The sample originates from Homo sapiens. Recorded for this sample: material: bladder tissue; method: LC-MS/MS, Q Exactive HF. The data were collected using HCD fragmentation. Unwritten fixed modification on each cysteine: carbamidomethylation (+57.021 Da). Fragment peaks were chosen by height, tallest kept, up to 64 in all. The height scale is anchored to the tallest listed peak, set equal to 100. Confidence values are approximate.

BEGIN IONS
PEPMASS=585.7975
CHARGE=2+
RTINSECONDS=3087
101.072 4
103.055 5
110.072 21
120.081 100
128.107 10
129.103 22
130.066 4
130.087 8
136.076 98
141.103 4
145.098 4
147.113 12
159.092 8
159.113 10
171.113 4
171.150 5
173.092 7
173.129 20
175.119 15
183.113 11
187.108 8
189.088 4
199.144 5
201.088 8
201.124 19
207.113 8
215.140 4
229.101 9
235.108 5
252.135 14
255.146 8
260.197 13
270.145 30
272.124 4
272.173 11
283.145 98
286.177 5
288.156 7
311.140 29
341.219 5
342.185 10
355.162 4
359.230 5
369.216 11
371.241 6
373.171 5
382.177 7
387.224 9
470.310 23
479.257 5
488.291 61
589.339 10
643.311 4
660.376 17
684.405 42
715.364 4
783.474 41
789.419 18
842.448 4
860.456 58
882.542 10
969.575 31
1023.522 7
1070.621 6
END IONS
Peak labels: 147.113 is y1+ +K; 260.197 is y2+ +L; 488.291 is y4+ +PM; 589.339 is y5+ +T; 660.376 is y6+ +A; 789.419 is y7+ +E; 860.456 is y8+ +A; 1023.522 is y9+ +Y; 311.140 is b2+ +FY; 382.177 is b3+ +A; 129.103 is y1-H2O+; 130.087 is y1-NH3+; 842.448 is y8-H2O+; 283.145 is a2+; 145.098 is int AT-CO; 173.092 is int AT; 201.088 is int AE; 207.113 is int YA-CO; 229.101 is int PM; 235.108 is int YA; 252.135 is int ATP-H2O; 270.145 is int ATP; 272.124 is int AEA; 342.185 is int PML; 373.171 is int AEAT; 120.081 is Imm-F; 136.076 is Imm-Y
Likeliest peptide: FYAEATPMLK
Assignment confidence: 99%
Bond coverage: 8 of 9
Precursor neutral mass: 1169.580 Da
Stretches of unproven order: P7-M8